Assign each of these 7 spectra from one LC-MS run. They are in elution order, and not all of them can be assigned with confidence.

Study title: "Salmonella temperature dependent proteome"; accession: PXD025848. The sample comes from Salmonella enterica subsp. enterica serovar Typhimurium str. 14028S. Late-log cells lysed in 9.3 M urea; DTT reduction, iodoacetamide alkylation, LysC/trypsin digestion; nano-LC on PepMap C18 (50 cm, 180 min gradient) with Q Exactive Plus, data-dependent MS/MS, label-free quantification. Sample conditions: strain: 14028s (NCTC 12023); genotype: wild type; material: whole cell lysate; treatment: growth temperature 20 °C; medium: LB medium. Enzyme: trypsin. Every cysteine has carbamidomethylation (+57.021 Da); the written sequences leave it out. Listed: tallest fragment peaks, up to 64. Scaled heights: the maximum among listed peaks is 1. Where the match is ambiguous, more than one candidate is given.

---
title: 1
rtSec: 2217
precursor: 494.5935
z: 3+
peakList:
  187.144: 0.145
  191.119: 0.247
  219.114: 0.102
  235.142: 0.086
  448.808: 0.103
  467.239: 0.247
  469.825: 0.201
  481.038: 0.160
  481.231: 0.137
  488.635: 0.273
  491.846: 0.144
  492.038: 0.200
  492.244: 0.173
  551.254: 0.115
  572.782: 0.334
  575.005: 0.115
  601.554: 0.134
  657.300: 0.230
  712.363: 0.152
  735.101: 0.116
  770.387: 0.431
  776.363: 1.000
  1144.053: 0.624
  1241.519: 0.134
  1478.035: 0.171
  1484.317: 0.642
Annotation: -
Top hit: not identified
Measured neutral mass: 1480.759 Da

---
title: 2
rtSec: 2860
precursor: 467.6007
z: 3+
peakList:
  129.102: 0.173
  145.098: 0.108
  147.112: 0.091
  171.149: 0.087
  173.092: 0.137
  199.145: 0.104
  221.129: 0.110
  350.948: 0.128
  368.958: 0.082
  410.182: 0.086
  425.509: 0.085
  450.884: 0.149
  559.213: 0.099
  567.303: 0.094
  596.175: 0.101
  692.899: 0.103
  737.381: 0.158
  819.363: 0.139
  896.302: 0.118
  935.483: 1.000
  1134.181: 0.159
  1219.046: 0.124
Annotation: -
Top hit: unidentified
Measured neutral mass: 1399.780 Da

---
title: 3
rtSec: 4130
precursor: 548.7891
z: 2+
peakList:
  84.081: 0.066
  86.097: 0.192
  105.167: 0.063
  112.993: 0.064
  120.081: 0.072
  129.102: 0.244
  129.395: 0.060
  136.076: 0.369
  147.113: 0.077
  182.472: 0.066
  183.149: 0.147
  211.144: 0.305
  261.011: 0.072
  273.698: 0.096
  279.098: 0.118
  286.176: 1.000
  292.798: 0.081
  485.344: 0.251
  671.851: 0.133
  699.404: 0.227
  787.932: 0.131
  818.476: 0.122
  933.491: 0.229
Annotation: 147.113 y1; 485.344 y4; 818.476 y7; 933.491 y8; 279.098 b2; 129.102 y1-H2O; 84.081 imm(K-NH3); 86.097 imm(L/I); 120.081 imm(F); 136.076 imm(Y)
Top hit: YDDAFPKLK
Certainty: good
Chemical formula: C52H77N11O15; Calculated mass: 1095.5601 Da; Mass error: +3.3 ppm; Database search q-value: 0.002; Measured neutral mass: 1095.564 Da

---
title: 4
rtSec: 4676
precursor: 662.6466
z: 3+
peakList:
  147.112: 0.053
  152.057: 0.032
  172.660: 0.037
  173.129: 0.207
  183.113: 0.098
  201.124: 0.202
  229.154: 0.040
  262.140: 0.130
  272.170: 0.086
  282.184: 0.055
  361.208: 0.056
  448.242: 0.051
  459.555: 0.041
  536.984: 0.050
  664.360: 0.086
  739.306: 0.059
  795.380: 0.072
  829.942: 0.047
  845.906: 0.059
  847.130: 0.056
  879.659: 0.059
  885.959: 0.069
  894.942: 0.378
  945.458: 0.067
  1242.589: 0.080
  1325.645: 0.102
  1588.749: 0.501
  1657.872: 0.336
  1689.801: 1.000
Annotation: -
Top hit: no reliable match
Measured neutral mass: 1984.918 Da

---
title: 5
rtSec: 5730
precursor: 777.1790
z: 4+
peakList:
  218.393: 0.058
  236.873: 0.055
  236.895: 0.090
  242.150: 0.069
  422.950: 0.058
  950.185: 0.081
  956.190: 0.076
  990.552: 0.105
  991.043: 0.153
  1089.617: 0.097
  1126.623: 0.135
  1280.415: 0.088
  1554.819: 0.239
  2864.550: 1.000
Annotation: 990.552 y19 2+; 2864.550 y27; 242.150 b2; 1126.623 b10
Top hit: IQTVVSRENVPGSLTGRVPALIENGELEK
Certainty: tentative
Measured neutral mass: 3104.687 Da

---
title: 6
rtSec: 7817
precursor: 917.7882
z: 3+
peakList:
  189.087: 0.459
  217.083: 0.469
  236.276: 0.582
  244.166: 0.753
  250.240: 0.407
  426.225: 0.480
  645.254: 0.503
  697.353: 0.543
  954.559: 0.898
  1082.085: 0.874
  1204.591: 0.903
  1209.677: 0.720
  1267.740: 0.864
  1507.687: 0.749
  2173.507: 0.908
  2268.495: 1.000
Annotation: 244.166 y2; 954.559 y8; 1267.740 y11; 1082.085 y18 2+; 217.083 b2; 189.087 a2
Top hit: SEQDEMFLDFNKEAIQNLIELPK
Certainty: tentative
Measured neutral mass: 2750.343 Da

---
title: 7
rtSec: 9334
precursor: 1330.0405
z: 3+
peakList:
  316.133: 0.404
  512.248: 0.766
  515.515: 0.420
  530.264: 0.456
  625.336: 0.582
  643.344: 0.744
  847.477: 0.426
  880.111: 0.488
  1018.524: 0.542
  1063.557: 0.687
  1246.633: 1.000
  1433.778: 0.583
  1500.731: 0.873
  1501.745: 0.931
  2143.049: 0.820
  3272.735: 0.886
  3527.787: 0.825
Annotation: 316.133 b2; 530.264 b4; 643.344 b5; 2143.049 b20; 512.248 b4-H2O; 625.336 b5-H2O
Top hit: WELTIPQELAYGERGAGASIPPFSTLVFEVELLEIL
Certainty: speculative
Other candidates: WELTIPQELAYGERGAGASIPPFSTLVFEVELLEII [speculative]
The I/L forms fit the peaks equally well.
Measured neutral mass: 3987.100 Da